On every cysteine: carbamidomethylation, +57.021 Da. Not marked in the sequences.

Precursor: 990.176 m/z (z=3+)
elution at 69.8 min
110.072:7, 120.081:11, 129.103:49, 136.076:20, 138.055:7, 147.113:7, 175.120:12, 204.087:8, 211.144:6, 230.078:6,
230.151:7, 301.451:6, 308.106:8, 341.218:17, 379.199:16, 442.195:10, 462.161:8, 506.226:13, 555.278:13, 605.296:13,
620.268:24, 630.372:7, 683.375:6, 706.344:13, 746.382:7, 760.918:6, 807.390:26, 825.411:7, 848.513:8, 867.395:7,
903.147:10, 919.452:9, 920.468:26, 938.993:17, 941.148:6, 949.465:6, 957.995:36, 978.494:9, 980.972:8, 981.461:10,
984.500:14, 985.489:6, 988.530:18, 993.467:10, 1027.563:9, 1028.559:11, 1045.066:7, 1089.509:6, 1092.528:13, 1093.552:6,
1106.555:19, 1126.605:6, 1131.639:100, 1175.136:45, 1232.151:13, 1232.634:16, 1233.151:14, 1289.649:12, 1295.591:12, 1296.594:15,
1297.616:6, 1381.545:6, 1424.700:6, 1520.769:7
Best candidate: FDKDNPYLVNIECTKPGSTSTSLLLR
Posterior probability: 0.90
Alternatives: n/a
Elemental formula: C130H210N34O43S; Backbone bonds with an ion: 11 of 25; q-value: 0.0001; Order not shown by the fragments: D2-D4, N10-E12, C13-T14, P16-L25
Fragment assignments:
1131.639: y11
1175.136: y21(2+)
620.268: b5
136.076: immonium Y
988.530: y18(2+)
938.993: y17(2+)
984.500: prec-NH3(3+)
506.226: b4
1232.151: y22(2+)
1092.528: b9
175.120: y1
120.081: immonium F
993.467: b8
919.452: b15(2+)
630.372: y12(2+)
230.151: int(TK)
1045.066: y19(2+)
1126.605: y20(2+)
230.078: int(DN)
941.148: y25(3+)
760.918: y14(2+)

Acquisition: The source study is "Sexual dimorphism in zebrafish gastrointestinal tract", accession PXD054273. The origin of the sample is Danio rerio. Experimental condition: material: gastrointestinal tract. enzyme=trypsin. The instrument in this experiment was Q Exactive HF; ions were fragmented by HCD.